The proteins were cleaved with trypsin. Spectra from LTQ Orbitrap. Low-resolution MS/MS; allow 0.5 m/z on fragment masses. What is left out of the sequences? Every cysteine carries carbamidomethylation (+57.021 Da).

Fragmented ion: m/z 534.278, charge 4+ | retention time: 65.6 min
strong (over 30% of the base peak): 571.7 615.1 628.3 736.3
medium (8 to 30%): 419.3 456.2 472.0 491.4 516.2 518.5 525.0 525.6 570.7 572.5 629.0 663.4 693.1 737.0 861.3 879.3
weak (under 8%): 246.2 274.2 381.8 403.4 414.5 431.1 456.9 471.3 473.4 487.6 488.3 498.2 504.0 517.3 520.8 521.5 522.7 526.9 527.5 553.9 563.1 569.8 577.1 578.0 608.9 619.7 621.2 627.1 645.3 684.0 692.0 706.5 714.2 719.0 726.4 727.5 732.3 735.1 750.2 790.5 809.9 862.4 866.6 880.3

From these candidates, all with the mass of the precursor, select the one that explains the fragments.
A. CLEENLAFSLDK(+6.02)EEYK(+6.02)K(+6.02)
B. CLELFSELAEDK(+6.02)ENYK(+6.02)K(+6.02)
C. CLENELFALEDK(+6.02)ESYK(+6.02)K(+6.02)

B; CLELFSELAEDK(+6.02)ENYK(+6.02)K(+6.02).

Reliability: 99%
Ion assignments:
571.7,y9++
628.3,y10++
736.3,y12++
615.1,y15-H2O+++
693.1,y11++ or y5
879.3,b7
419.3,y10+++
491.4,y12+++
516.2,b4
861.3,b7-H2O
472.0,y7++
663.4,b5
880.3,b7 13C
809.9,y13++
517.3,b4 13C
862.4,b7-H2O 13C
866.6,y14++